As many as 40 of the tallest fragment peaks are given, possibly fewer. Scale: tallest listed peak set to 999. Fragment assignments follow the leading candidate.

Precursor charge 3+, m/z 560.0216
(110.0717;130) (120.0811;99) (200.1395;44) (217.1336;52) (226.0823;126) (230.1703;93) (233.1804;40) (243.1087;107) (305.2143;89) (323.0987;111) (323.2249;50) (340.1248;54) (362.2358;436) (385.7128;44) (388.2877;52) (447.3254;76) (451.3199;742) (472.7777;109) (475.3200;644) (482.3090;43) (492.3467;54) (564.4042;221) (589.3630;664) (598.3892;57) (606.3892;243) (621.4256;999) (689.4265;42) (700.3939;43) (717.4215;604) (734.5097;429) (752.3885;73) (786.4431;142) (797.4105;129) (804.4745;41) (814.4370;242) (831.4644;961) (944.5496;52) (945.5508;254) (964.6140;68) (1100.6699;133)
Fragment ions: 621.4256 [y3+], 831.4644 [b5+], 451.3199 [y1+], 589.3630 [b3+], 475.3200 [b2+], 717.4215 [b4+], 362.2358 [b1+], 734.5097 [y4+], 814.4370 [b5-NH3+], 564.4042 [y2+], 243.1087 [NQ internal], 305.2143 [tag ion], 447.3254 [a2+], 944.5496 [b6+], 700.3939 [b4-NH3+], 689.4265 [a4+]
Top candidate: [TMTpro]-GLNQNLLGLK[TMTpro] [confident, 99%]
Modifications: a TMTpro tag on the N-terminus and a TMTpro tag on K10; Theoretical neutral mass: 1677.0434 Da; Cleavages seen: 9 of 9; Protein match: Laminin subunit alpha-2 (LAMA2, A0A9F5ICV6); Observed mass: 1677.043 Da; Order not fixed by the main ion series: none

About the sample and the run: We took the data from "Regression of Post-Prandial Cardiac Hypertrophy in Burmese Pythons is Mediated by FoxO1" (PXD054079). Taxon: Python bivittatus. Experimental condition: material: heart ventricle tissue; mixed: pooled feeding timepoints (TMT multiplex). Peptides were generated by digestion with trypsin. Instrument = Q Exactive HF-X. Peaks come from MaxQuant's processed lists, in which most multiply charged fragments are given as 1+.